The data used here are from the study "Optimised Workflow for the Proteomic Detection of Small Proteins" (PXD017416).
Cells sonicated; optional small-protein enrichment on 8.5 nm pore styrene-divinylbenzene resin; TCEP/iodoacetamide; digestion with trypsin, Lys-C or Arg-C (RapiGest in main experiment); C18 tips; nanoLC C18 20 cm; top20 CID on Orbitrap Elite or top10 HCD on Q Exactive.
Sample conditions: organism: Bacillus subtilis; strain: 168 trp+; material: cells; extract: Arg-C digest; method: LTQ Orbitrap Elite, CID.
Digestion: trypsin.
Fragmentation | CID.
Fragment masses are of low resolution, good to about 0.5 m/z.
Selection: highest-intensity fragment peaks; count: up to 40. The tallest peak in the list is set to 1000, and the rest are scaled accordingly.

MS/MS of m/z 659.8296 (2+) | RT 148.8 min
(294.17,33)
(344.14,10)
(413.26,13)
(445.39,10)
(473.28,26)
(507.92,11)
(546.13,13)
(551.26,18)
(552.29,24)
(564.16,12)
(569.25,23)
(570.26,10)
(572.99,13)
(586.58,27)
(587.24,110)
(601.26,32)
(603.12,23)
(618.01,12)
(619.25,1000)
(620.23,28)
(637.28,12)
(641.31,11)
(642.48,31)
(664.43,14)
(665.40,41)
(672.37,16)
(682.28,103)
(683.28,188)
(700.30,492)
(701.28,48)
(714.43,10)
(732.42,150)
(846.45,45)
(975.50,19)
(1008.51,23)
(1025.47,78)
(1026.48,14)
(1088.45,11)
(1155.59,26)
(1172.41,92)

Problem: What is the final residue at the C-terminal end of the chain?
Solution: Residue: glutamine (Q).

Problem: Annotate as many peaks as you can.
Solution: 294.17 is y2 +FQ | 619.25 is y5 +PDL | 732.42 is y6 +L | 846.45 is y7 +N | 344.14 is b3 +TEI | 473.28 is b4 +E | 587.24 is b5 +N | 700.30 is b6 +L | 1025.47 is b9 +PDL | 1172.41 is b10 +F | 601.26 is y5-H2O | 569.25 is b5-H2O | 682.28 is b6-H2O | 683.28 is b6-NH3 | 1008.51 is b9-NH3 | 1155.59 is b10-NH3 | 620.23 is y5 isotope | 701.28 is b6 isotope | 1026.48 is b9 isotope

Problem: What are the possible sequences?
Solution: TEIENLPDLFQ (0.99)

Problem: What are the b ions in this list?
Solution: b3, b4, b5, b6, b9 and b10.

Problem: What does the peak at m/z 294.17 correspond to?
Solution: That's y2 at m/z 294.17, in other words the last 2 residues (FQ), charge 1+.

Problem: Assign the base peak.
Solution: The peak at m/z 619.25 comes from y5, that is, the last 5 residues (PDLFQ), charge 1+.

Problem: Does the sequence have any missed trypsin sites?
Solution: Count: 0.